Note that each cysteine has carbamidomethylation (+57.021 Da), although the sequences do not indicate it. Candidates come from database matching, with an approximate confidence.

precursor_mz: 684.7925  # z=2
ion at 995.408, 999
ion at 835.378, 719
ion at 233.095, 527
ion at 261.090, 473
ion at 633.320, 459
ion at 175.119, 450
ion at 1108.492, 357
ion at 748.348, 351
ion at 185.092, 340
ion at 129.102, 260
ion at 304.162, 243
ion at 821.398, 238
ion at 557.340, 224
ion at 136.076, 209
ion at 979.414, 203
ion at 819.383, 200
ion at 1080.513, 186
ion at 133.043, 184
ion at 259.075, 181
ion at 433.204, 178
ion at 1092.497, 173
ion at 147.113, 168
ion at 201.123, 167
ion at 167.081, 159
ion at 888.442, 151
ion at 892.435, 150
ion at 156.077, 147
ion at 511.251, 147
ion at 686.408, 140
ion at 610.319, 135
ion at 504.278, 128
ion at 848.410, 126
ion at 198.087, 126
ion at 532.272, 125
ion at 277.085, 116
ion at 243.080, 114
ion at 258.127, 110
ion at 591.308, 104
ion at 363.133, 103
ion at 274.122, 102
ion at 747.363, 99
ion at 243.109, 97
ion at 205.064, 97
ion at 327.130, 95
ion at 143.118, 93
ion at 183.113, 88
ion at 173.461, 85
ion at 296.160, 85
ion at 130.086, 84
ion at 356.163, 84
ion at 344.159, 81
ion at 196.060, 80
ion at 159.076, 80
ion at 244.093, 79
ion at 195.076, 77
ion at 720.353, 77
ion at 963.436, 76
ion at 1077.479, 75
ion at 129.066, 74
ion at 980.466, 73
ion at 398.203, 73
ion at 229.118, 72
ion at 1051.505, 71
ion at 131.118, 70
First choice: EMICSDTVEER
ID confidence: 85%
Other contenders: nothing close
PTMs: only the fixed ones
Molecular formula: C53H89N15O23S2
Calculated monoisotopic mass: 1367.5697 Da
Intensity explained: 49%
Bond coverage: 9 of 10
Neutral mass: 1367.570 Da
Peak identities:
mz,ion
175.119,y1
304.162,y2
433.204,y3
532.272,y4
633.320,y5
748.348,y6
835.378,y7
995.408,y8
1108.492,y9
261.090,b2
243.080,b2-H2O
356.163,b3-H2O
233.095,a2
183.113,internal TV-H2O
201.123,internal TV
229.118,internal VE
274.122,internal IC
133.043,immonium C(cam)

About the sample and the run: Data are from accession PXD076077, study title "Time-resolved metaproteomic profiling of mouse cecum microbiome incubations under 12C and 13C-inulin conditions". Mouse cecal microbial communities were incubated anaerobically in diluted medium with inulin, either unlabeled or uniformly 13C-labeled, to trace substrate assimilation into proteins by proteomic stable isotope probing. Samples were taken over a 24-hour time course (0–24 h) with biological replicates and analysed by label-free metaproteomics. Digestion: trypsin. Mass spectrometer Orbitrap Fusion, fragmentation HCD.